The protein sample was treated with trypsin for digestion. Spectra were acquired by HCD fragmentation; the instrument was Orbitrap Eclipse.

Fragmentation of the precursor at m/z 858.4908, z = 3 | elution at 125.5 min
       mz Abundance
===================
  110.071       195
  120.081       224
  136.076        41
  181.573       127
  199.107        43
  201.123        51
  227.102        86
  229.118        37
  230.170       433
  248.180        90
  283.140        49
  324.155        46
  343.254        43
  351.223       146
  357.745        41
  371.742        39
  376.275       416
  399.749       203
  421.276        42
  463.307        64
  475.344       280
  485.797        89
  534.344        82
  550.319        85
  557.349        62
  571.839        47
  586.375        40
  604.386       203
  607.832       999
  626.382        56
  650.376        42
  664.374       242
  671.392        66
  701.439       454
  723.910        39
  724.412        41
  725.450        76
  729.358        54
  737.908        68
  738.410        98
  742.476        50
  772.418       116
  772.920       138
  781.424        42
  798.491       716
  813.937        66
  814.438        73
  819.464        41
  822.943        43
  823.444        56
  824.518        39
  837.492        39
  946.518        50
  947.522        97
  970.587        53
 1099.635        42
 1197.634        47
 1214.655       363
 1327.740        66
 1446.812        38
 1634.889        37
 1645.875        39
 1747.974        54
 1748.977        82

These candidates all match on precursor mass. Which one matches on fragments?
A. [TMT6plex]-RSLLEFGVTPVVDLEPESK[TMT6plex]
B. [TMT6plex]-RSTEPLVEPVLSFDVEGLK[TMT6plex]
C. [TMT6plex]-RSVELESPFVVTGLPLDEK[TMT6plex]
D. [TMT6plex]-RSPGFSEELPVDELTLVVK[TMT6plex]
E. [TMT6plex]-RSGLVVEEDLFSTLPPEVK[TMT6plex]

E ([TMT6plex]-RSGLVVEEDLFSTLPPEVK[TMT6plex]). Series b and y, matched ions: 2 for A, 2 for B, 3 for C, 2 for D and 20 for E.

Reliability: firm, 99%
Fragment ions: 120.081 imm F; 199.107 int(PE-CO); 201.123 int(VE-CO); 227.102 int(PE); 229.118 int(VE); 230.170 tag ion; 324.155 int(PPE); 351.223 y4++; 371.742 b5++; 376.275 y1; 399.749 y5++; 421.276 b6++; 475.344 y2; 485.797 b7++; 550.319 b8++; 586.375 y3-H2O; 604.386 y3; 607.832 b9++; 626.382 b4-NH3; 664.374 b10++; 701.439 y4; 725.450 b5-NH3; 737.908 b11++; 738.410 b11++ M+1; 742.476 b5; 772.418 b12-H2O++; 772.920 b12-H2O++ M+1; 781.424 b12++; 798.491 y5; 822.943 b13-H2O++; 823.444 b13-H2O++ M+1; 824.518 b6-NH3; 970.587 b7; 1099.635 b8; 1197.634 b9-NH3; 1214.655 b9; 1327.740 b10; 1645.875 b13-NH3
Further peaks fit a co-eluting peptide: [TMT6plex]-LVDNFQHEENLLQQVASK[TMT6plex] (3+), giving 463.307 y2; 534.344 y3; 557.349 b3; 671.392 b4; 946.518 b6